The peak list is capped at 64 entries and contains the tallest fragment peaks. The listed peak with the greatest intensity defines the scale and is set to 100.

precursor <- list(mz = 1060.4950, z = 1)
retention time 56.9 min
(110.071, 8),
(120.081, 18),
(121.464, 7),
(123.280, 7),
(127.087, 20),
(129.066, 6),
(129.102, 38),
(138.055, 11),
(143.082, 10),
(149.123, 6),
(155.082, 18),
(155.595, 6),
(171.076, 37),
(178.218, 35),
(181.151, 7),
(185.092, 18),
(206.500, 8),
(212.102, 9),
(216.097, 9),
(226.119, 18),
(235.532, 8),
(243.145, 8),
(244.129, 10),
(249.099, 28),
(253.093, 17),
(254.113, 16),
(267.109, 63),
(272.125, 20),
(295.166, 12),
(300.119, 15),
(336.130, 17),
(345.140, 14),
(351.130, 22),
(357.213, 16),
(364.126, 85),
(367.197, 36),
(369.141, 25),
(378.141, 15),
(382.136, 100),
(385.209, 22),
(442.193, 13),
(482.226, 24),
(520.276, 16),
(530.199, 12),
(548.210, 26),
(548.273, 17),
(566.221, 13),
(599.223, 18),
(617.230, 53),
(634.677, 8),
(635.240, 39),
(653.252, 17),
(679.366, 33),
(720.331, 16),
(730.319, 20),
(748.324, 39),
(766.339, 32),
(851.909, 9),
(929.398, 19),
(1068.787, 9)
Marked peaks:
295.166,y2 +YL
679.366,y6
267.109,b2 +EH
382.136,b3 +D
566.221,b5 +PS
653.252,b6 +S
766.339,b7 +I
929.398,b8 +Y
548.210,b5-H2O
635.240,b6-H2O
748.324,b7-H2O
254.113,internal-PSS-H2O
272.125,internal-PSS
300.119,internal-DPS
385.209,internal-PSSI
548.273,internal-PSSIY
110.071,H immonium
Leading candidate: EHDPSSIYL (99%)
Molecular formula: C47H69N11O17
Calculated mass: 1059.4873 Da
Error: +0.4 ppm
Explained intensity: 38%
Bond coverage: 6 of 8
Organism: Homo sapiens

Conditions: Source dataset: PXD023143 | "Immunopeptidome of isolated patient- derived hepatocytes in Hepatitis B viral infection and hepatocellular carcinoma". Source organism: Homo sapiens. Conditions of this sample: extract: HLA-I bound peptides (immunoprecipitation). Digestion protocol: none (no protease). Peptides were fragmented with HCD and the spectra were recorded on Orbitrap Fusion Lumos.